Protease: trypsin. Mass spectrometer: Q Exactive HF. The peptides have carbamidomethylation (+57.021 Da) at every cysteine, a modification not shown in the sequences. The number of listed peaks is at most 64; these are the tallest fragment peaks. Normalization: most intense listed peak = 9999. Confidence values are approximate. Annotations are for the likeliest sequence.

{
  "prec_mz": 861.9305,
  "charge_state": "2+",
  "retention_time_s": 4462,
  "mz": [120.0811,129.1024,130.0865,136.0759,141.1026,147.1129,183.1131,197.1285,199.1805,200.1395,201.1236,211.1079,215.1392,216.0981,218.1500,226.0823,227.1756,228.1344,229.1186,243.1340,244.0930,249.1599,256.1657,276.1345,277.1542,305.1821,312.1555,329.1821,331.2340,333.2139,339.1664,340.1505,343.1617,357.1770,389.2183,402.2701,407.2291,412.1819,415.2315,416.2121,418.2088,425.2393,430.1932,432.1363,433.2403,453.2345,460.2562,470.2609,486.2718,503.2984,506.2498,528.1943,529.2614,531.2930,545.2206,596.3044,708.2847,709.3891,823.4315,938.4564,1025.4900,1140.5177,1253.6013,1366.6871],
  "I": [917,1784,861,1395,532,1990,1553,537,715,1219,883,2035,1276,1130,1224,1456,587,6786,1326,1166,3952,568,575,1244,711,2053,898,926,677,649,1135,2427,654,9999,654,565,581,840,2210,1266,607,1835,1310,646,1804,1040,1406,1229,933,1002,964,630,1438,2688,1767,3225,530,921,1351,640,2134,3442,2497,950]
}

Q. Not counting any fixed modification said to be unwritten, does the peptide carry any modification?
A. No modifications to list.

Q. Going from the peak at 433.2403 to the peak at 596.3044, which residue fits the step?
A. Gap 163.0641: tyrosine (Y), residue mass 163.0633.

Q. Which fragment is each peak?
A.
* 147.1129 = y1
* 218.1500 = y2
* 305.1821 = y3
* 433.2403 = y4
* 596.3044 = y5
* 709.3891 = y6
* 823.4315 = y7
* 938.4564 = y8
* 1025.4900 = y9
* 1140.5177 = y10
* 1253.6013 = y11
* 1366.6871 = y12
* 228.1344 = b2
* 357.1770 = b3
* 470.2609 = b4
* 129.1024 = y1-H2O
* 130.0865 = y1-NH3
* 201.1236 = y2-NH3
* 415.2315 = y4-H2O
* 416.2121 = y4-NH3
* 211.1079 = b2-NH3
* 339.1664 = b3-H2O
* 340.1505 = b3-NH3
* 453.2345 = b4-NH3
* 200.1395 = a2
* 329.1821 = a3
* 199.1805 = int LL-CO
* 215.1392 = int EL-CO
* 216.0981 = int QS
* 226.0823 = int NE-H2O
* 227.1756 = int LL
* 229.1186 = int LD
* 243.1340 = int EL
* 244.0930 = int NE
* 249.1599 = int LY-CO
* 277.1542 = int LY
* 343.1617 = int DNL
* 430.1932 = int SDNL
* 432.1363 = int DSDN
* 136.0759 = immonium Y

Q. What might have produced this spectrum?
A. INELLDSDNLYQSAK, 0.99